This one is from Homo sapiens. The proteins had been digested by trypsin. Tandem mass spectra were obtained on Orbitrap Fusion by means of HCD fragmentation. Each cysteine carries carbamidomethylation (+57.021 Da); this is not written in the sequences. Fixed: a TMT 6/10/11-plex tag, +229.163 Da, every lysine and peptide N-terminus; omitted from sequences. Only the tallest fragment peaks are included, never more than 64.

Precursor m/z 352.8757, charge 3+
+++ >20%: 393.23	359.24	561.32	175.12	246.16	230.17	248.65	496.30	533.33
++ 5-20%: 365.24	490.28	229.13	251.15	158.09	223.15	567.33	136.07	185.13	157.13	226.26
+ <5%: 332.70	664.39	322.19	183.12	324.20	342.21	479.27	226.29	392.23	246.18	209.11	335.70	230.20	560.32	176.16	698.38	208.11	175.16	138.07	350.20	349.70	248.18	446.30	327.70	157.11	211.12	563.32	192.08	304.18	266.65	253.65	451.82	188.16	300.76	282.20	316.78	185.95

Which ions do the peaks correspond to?
175.12,y1
246.16,y2
359.24,y3
496.30,y4
248.65,y4^2
567.33,y5
664.39,y6
332.70,y6^2
393.23,b1
490.28,b2
561.32,b3
698.38,b4
349.70,b4^2
157.11,y1-18
158.09,y1-17
229.13,y2-17
342.21,y3-17
479.27,y4-17
365.24,a1
533.33,a3
157.13,LA-28 internal
185.13,LA internal
223.15,HL-28 internal
251.15,HL internal
322.19,AHL internal
136.07,imm. Y
230.17,cleaved tag

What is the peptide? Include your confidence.
YPAHLAR [confident]

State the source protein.
dCTP pyrophosphatase 1 (DCTPP1, Q9H773), residues 129 to 135.

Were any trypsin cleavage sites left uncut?
No site was missed.

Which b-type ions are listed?
b1, b2, b3 and b4.

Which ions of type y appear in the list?
y1, y2, y3, y4, y5 and y6.